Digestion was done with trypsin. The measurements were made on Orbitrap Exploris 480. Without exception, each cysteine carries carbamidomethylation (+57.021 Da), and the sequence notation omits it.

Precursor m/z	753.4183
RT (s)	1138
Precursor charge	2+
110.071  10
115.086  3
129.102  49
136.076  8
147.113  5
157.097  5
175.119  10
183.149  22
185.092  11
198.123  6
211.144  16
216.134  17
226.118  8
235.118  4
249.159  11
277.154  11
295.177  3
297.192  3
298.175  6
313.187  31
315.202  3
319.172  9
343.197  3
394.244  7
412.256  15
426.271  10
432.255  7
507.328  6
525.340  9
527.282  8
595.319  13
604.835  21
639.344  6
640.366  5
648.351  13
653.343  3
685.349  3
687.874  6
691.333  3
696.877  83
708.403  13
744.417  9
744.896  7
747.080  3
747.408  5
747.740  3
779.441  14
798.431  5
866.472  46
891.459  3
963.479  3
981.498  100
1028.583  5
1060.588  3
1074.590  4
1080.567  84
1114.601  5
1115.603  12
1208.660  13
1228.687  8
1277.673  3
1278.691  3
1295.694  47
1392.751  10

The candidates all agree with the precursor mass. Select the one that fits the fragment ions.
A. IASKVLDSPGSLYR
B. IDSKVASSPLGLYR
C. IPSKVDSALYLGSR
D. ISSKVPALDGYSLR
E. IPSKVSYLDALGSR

Option C: IPSKVDSALYLGSR. Looking at matched b and y ions, we get 4 for A, 3 for B, 22 for C, 4 for D and 16 for E.

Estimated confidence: confident, 99%
Ion assignments: Imm-Y = 136.076 | int PS-28 = 157.097 | y1 = 175.119 | a2 = 183.149 | int PS = 185.092 | int SK-18 = 198.123 | b2 = 211.144 | int SK = 216.134 | int LY-28 = 249.159 | int LY = 277.154 | int PSK-18 = 295.177 | int SKV-18 = 297.192 | b3 = 298.175 | int PSK = 313.187 | int SKV = 315.202 | y3 = 319.172 | int KVD = 343.197 | int PSKV = 412.256 | b4 = 426.271 | y4 = 432.255 | b5-18 = 507.328 | b5 = 525.340 | int PSKVD = 527.282 | y5 = 595.319 | y11^2 = 604.835 | y12-18^2 = 639.344 | b6 = 640.366 | y12^2 = 648.351 | y13-18^2 = 687.874 | y13^2 = 696.877 | y6 = 708.403 | parent-18^2 = 744.417 | y7 = 779.441 | b8 = 798.431 | y8 = 866.472 | y9-18 = 963.479 | y9 = 981.498 | b10 = 1074.590 | y10 = 1080.567 | y11 = 1208.660 | y12-18 = 1277.673 | y12 = 1295.694 | y13 = 1392.751